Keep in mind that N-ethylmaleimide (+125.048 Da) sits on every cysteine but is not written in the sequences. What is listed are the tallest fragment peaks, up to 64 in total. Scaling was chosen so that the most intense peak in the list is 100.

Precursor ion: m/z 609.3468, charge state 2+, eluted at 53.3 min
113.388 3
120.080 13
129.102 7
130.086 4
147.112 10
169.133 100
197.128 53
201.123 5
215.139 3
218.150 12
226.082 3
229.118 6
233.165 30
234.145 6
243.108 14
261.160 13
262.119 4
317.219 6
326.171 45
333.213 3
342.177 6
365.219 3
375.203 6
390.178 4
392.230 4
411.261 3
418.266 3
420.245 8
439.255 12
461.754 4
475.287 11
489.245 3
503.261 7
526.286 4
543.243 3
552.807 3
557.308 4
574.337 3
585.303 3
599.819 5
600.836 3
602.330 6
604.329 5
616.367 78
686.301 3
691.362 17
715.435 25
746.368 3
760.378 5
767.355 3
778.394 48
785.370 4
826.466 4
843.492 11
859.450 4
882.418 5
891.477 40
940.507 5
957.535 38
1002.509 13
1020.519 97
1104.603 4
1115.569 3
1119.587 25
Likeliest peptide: LFNQVPVSVSK
P(correct): 99%
Mods: none | Formula: C56H92N14O16 | Calculated monoisotopic mass: 1216.6816 Da | Matched intensity: 34% | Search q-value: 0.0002 | Residues the ladder does not order: P6-V7
Annotation: 120.080: immonium F; 129.102: y1-18; 130.086: y1-17; 147.112: y1; 233.165: a2; 234.145: y2; 261.160: b2; 333.213: y3; 342.177: int(NQV); 375.203: b3; 390.178: int(FNQ); 420.245: y4; 489.245: int(FNQV); 503.261: b4; 552.807: y10^2; 574.337: a5; 585.303: b5-17; 600.836: parent-17^2; 602.330: b5; 616.367: y6; 715.435: y7; 826.466: y8-17; 843.492: y8; 940.507: y9-17; 957.535: y9; 1104.603: y10

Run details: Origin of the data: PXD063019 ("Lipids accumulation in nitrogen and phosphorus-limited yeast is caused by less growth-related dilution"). The study's record names Yarrowia lipolytica and Rhodotorula toruloides. The sample: strain: IFO0880; material: cells; method: label-free data-dependent acquisition, Orbitrap Fusion Lumos. The peptides come from proteins digested with trypsin. Fragmentation used: HCD.